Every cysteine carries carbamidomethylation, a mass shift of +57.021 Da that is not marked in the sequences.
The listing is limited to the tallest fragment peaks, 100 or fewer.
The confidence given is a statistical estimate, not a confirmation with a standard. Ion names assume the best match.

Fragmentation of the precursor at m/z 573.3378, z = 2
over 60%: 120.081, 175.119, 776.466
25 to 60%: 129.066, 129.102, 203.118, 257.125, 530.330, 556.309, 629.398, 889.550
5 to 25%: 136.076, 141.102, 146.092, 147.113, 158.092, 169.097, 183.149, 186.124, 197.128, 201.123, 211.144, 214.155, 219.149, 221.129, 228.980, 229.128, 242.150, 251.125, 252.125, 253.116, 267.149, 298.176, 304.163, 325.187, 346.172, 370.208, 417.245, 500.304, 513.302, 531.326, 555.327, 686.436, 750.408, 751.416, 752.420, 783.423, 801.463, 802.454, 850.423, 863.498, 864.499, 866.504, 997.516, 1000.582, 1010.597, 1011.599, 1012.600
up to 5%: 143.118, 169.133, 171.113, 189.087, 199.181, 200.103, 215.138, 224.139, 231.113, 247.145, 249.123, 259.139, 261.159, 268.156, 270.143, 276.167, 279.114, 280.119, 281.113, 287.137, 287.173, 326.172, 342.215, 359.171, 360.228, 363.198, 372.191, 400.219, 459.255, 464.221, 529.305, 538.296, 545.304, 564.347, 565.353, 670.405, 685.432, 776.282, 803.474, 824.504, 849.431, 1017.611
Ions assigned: [(175.119, "y1 +R"), (304.163, "y2 +E"), (417.245, "y3 +L"), (530.330, "y4 +L"), (629.398, "y5 +V"), (776.466, "y6 +F"), (889.550, "y7 +L"), (1017.611, "y8 +Q"), (129.066, "b2 +GA"), (257.125, "b3 +Q"), (370.208, "b4 +L"), (158.092, "y1-17"), (287.137, "y2-17"), (400.219, "y3-17"), (513.302, "y4-17"), (1000.582, "y8-17"), (500.304, "y8-18^2+"), (824.504, "b8-18"), (229.128, "a3"), (342.215, "a4"), (200.103, "internal AQ"), (214.155, "internal QL-28"), (219.149, "internal FV-28"), (242.150, "internal QL"), (247.145, "internal FV"), (261.159, "internal LF"), (360.228, "internal LFV"), (120.081, "imm F")]
First choice: GAQLFVLLER (99%)
Formula: C53H88N14O14 | Theoretical neutral mass: 1144.6604 Da | Bonds covered: 8 of 9 | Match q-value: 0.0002 | Order not fixed by the main ion series: G1-A2

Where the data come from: The sample: organism: Metallosphaera javensis; material: whole cells; treatment: none (host monoculture). Proteins were cut into peptides with trypsin. Measured on Orbitrap Exploris 480 (HCD).